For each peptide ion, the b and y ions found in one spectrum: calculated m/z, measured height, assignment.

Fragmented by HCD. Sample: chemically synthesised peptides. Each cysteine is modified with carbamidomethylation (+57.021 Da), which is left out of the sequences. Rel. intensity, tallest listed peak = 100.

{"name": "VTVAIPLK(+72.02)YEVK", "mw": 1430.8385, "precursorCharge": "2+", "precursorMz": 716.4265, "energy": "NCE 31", "mz_array": [1231.730, 1132.661, 1061.624, 948.540, 894.566, 851.487, 738.403, 666.892, 581.366, 538.287, 531.316, 484.313, 474.774, 426.247, 375.224, 371.229, 300.192, 246.181, 201.123, 147.113], "intensity_array": [6, 14, 17, 100, 1, 5, 10, 1, 1, 9, 1, 3, 11, 1, 2, 41, 20, 5, 24, 5], "ann": ["y10", "y9", "y8", "y7", "b8", "y6", "y5", "y11++", "b6", "y4", "y8++", "b5", "y7++", "y6++", "y3", "b4", "b3", "y2", "b2", "y1"]}

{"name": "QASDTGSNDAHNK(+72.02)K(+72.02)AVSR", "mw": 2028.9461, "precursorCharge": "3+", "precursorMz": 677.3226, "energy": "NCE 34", "mz_array": [1154.628, 1083.591, 951.451, 946.532, 915.932, 872.416, 832.489, 814.903, 764.379, 735.868, 692.352, 635.331, 632.373, 577.817, 542.299, 432.257, 361.219, 262.151, 200.103, 175.119], "intensity_array": [13, 37, 10, 73, 58, 19, 38, 69, 100, 33, 32, 20, 29, 45, 47, 35, 9, 26, 23, 45], "ann": ["y9", "y8", "y17++", "y7", "y16++", "y15++", "y6", "y14++", "y13++", "y12++", "y11++", "y10++", "y5", "y9++", "y8++", "y4", "y3", "y2", "b2", "y1"]}

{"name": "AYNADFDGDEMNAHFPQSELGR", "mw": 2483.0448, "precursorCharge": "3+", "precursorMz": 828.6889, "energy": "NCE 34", "mz_array": [1515.701, 1386.658, 1255.618, 1141.575, 1126.963, 1125.479, 1070.538, 1068.458, 1032.939, 975.426, 933.479, 901.892, 844.378, 815.868, 786.410, 758.354, 693.833, 689.358, 561.299, 535.773, 535.215, 474.267, 420.188, 349.151, 345.224, 235.108, 232.140, 175.119], "intensity_array": [2, 4, 13, 11, 2, 3, 24, 6, 8, 8, 44, 10, 15, 3, 100, 9, 3, 2, 7, 4, 3, 3, 7, 19, 10, 32, 9, 11], "ann": ["y13", "y12", "y11", "y10", "b20++", "y20++", "y9", "y19++", "y18++", "y17++", "y8", "y16++", "y15++", "y14++", "y7", "y13++", "y12++", "y6", "y5", "y9++", "b5", "y4", "b4", "b3", "y3", "b2", "y2", "y1"]}

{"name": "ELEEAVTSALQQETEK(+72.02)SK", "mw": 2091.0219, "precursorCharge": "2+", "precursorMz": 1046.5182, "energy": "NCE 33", "mz_array": [1520.780, 1421.712, 1320.664, 1233.632, 1162.595, 1049.511, 921.452, 793.394, 671.325, 664.351, 572.256, 563.304, 501.219, 434.261, 372.177, 243.134, 234.145, 147.113], "intensity_array": [25, 100, 64, 46, 68, 52, 38, 60, 11, 64, 48, 44, 26, 67, 53, 90, 39, 45], "ann": ["y13", "y12", "y11", "y10", "y9", "y8", "y7", "y6", "b6", "y5", "b5", "y4", "b4", "y3", "b3", "b2", "y2", "y1"]}

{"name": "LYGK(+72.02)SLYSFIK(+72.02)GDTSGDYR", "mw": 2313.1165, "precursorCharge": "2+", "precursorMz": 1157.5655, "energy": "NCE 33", "mz_array": [1780.839, 1693.807, 1580.723, 1417.659, 1330.627, 1183.559, 1070.475, 897.472, 870.359, 813.337, 734.408, 698.310, 621.324, 597.263, 534.292, 510.231, 453.209, 338.182, 334.176, 277.155, 175.119], "intensity_array": [21, 10, 36, 52, 22, 23, 45, 2, 51, 9, 5, 37, 6, 10, 7, 4, 4, 100, 3, 15, 14], "ann": ["y15", "y14", "y13", "y12", "y11", "y10", "y9", "b7", "y8", "y7", "b6", "y6", "b5", "y5", "b4", "y4", "y3", "y2", "b3", "b2", "y1"]}

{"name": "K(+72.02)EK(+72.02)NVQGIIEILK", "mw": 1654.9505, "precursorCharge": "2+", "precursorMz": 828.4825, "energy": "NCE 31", "mz_array": [1326.799, 1283.684, 1126.683, 1012.640, 928.473, 913.572, 871.452, 785.513, 743.393, 663.903, 644.325, 642.346, 615.408, 530.282, 502.324, 373.281, 330.166, 260.197, 147.113], "intensity_array": [100, 9, 41, 33, 8, 45, 3, 75, 75, 34, 63, 16, 44, 82, 17, 41, 50, 53, 58], "ann": ["y11", "b10", "y10", "y9", "b7", "y8", "b6", "y7", "b5", "y11++", "b4", "b10++", "y5", "b3", "y4", "y3", "b2", "y2", "y1"]}

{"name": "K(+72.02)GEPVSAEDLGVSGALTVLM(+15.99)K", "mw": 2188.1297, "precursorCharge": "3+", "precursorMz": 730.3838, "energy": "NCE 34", "mz_array": [1155.553, 1091.613, 985.447, 935.523, 848.491, 791.470, 741.378, 720.432, 607.348, 583.309, 506.301, 407.232, 387.187, 294.148, 258.145, 147.113], "intensity_array": [38, 30, 100, 90, 37, 23, 34, 24, 37, 91, 32, 52, 88, 39, 71, 80], "ann": ["b11", "y11", "b9", "y9", "y8", "y7", "b7", "y6", "y5", "b5", "y4", "y3", "b3", "y2", "b2", "y1"]}

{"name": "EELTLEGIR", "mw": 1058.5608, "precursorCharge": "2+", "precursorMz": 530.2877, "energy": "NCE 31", "mz_array": [930.525, 885.456, 801.483, 715.351, 688.399, 587.351, 474.267, 473.224, 401.245, 372.177, 345.224, 288.203, 259.092, 175.119], "intensity_array": [7, 1, 54, 1, 100, 81, 94, 2, 1, 9, 62, 8, 47, 28], "ann": ["y8", "b8", "y7", "b6", "y6", "y5", "y4", "b4", "y7++", "b3", "y3", "y2", "b2", "y1"]}

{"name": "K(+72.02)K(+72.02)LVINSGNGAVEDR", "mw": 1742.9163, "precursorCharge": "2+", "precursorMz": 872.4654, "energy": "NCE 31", "mz_array": [1098.615, 984.572, 927.551, 904.412, 817.380, 772.407, 760.358, 726.476, 646.315, 613.392, 589.294, 578.322, 518.257, 514.324, 419.188, 409.194, 401.239, 290.146, 175.119], "intensity_array": [1, 1, 1, 19, 6, 2, 2, 7, 35, 41, 1, 2, 5, 100, 7, 1, 86, 10, 34], "ann": ["b9", "b8", "b7", "y9", "y8", "y14++", "y7", "b5", "y6", "b4", "y5", "b10++", "y4", "b3", "y3", "y8++", "b2", "y2", "y1"]}

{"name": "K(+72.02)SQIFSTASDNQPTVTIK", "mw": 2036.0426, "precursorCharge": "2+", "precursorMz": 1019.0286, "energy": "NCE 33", "mz_array": [1621.843, 1508.759, 1379.644, 1361.691, 1274.659, 1173.611, 1102.574, 1015.542, 935.483, 900.515, 786.472, 763.398, 676.366, 658.413, 561.361, 529.298, 460.313, 416.214, 361.245, 288.155, 260.197, 147.113], "intensity_array": [7, 40, 2, 37, 18, 21, 28, 8, 1, 17, 3, 1, 6, 87, 4, 25, 8, 100, 30, 44, 7, 13], "ann": ["y15", "y14", "b12", "y13", "y12", "y11", "y10", "y9", "b8", "y8", "y7", "b6", "b5", "y6", "y5", "b4", "y4", "b3", "y3", "b2", "y2", "y1"]}